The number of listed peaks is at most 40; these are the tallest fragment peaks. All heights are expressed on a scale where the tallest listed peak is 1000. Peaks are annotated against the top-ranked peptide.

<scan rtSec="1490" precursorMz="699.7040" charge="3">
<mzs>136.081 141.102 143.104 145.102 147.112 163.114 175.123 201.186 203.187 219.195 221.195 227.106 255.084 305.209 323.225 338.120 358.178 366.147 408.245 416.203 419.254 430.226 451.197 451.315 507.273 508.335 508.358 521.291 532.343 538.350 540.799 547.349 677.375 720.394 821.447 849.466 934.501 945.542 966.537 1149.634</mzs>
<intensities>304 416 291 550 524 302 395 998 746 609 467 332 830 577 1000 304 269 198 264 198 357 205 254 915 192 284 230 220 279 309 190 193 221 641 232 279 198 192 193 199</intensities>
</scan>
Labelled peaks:
y(1)+ +K[iTRAQ8plex]: 451.315
y(2)+ +S: 538.350
b(5)+: 821.447
Candidate sequences:
1. [iTRAQ8plex]-QAVM[Oxidation]AIGVDEQPSK[iTRAQ8plex] - 55%
2. other - 45%
Measured neutral mass: 2096.090 Da

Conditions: Sample origin: Arachis hypogaea. Sample details: run type: fraction series; material: shell; extract: high-pH reversed-phase peptide fraction; itraq channels: mixed treatment conditions. Peptides were produced with trypsin as the protease. Source instrument: TripleTOF 5600.